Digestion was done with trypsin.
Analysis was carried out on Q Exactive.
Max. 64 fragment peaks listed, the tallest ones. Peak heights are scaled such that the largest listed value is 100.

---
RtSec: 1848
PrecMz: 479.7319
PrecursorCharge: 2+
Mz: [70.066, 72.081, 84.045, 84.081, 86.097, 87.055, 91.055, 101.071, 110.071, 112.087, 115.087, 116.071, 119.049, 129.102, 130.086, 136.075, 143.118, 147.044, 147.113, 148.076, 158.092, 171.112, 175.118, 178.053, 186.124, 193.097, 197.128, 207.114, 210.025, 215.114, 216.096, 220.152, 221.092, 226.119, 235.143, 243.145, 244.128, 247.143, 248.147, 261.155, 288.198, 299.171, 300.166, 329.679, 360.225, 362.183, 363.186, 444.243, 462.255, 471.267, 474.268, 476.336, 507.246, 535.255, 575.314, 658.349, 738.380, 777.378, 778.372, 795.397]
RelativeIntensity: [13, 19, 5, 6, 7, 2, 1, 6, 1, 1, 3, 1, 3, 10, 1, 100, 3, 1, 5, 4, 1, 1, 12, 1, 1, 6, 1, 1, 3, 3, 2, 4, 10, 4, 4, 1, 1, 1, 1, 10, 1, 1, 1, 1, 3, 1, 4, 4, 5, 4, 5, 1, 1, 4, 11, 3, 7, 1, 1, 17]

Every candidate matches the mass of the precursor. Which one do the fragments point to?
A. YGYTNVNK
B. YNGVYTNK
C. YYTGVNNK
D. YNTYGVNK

A, peptide YGYTNVNK.

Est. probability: 0.90
Labelled peaks:
m/z 147.113: y1
m/z 261.155: y2
m/z 360.225: y3
m/z 474.268: y4
m/z 575.314: y5
m/z 738.380: y6
m/z 795.397: y7
m/z 221.092: b2
m/z 129.102: y1-H2O
m/z 130.086: y1-NH3
m/z 243.145: y2-H2O
m/z 244.128: y2-NH3
m/z 777.378: y7-H2O
m/z 778.372: y7-NH3
m/z 193.097: a2
m/z 216.096: internal TN
m/z 72.081: immonium V
m/z 84.081: immonium K-NH3
m/z 87.055: immonium N
m/z 136.075: immonium Y